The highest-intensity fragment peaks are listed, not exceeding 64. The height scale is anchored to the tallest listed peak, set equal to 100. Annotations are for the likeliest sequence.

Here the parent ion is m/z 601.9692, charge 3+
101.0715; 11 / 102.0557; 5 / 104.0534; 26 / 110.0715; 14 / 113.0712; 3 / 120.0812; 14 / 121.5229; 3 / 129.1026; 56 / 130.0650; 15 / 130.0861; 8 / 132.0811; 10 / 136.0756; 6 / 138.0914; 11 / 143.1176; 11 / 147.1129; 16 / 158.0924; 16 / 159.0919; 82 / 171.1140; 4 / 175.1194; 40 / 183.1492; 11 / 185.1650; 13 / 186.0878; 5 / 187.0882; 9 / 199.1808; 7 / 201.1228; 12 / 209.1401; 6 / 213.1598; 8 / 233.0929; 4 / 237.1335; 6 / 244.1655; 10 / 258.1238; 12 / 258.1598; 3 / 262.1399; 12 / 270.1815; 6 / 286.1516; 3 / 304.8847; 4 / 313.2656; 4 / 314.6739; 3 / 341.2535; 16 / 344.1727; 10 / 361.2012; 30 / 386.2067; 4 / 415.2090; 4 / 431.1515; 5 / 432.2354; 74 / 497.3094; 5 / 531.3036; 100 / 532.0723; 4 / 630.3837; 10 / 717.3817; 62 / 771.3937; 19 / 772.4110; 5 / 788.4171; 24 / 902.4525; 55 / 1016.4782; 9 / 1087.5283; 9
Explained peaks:
| m/z | ion |
|---|---|
| 104.05 | Imm-M |
| 143.12 | int(VA-CO) |
| 158.09 | y1-NH3 |
| 159.09 | Imm-W |
| 171.11 | int(VA) |
| 175.12 | y1 |
| 185.17 | int(IV-CO) |
| 186.09 | int(NA) |
| 213.16 | int(IV) |
| 258.12 | int(AW) |
| 313.27 | a3 |
| 341.25 | b3 |
| 344.17 | y2-NH3 |
| 361.20 | y2 |
| 386.21 | b8(2+) |
| 415.21 | y3-NH3 |
| 432.24 | y3 |
| 531.30 | y4 |
| 717.38 | y5 |
| 771.39 | b8 |
| 788.42 | y6 |
| 902.45 | b9 |
| 1016.48 | b10 |
| 1087.53 | b11 |
Best candidate: KIVSDGNGMNAWVAWR (secure, 99%)
PTMs: none
Elemental formula: C80H122N24O22S
Mass error: -1.6 ppm
Explained intensity: 68%
Backbone bonds with an ion: 9 of 15
Protein: Lysozyme C (LYZ, P00698)
Measured neutral mass: 1802.886 Da
Residues the ladder does not order: K1-V3, S4-G8

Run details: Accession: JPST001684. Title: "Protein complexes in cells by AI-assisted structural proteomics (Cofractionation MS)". The sample was taken from Bacillus subtilis subsp. subtilis str. 168. Sample conditions: strain: 168. The digesting enzyme was trypsin. Instrument = Q Exactive.